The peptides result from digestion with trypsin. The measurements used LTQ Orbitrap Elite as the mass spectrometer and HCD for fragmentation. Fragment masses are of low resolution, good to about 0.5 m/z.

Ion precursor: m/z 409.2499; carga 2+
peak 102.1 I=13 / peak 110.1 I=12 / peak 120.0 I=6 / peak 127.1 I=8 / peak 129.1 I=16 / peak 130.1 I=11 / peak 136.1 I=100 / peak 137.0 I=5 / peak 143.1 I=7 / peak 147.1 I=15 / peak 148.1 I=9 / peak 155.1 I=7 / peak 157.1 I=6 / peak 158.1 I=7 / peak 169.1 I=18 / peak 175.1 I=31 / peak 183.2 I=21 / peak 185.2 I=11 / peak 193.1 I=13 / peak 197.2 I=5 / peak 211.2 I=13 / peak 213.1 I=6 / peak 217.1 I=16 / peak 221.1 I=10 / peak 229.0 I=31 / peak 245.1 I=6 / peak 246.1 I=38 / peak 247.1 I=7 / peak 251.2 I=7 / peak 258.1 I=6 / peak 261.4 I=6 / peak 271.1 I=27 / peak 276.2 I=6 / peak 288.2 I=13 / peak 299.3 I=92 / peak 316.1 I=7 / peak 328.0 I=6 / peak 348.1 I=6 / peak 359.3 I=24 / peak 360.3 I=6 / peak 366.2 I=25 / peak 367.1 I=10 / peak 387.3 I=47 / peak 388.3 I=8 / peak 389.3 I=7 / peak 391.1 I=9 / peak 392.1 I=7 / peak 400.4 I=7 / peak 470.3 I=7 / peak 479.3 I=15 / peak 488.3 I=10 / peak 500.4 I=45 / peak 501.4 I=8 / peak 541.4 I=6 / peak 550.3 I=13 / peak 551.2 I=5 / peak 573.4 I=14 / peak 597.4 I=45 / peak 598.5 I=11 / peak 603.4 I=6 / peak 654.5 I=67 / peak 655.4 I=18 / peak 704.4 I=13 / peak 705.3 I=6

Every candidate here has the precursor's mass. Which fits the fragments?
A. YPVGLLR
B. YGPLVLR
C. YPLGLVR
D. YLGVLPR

Candidate B.

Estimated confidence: firm
Matched peaks:
- 299.3: y5^2+
- 654.5: y6
- 387.3: y3
- 500.4: y4
- 597.4: y5
- 175.1: y1
- 655.4: y6 isotope
- 288.2: y2
- 193.1: a2
- 598.5: y5 isotope
- 221.1: b2
- 501.4: y4 isotope
- 388.3: y3 isotope
- 400.4: precursor-H2O^2+
- 158.1: y1-NH3
- 157.1: y1-H2O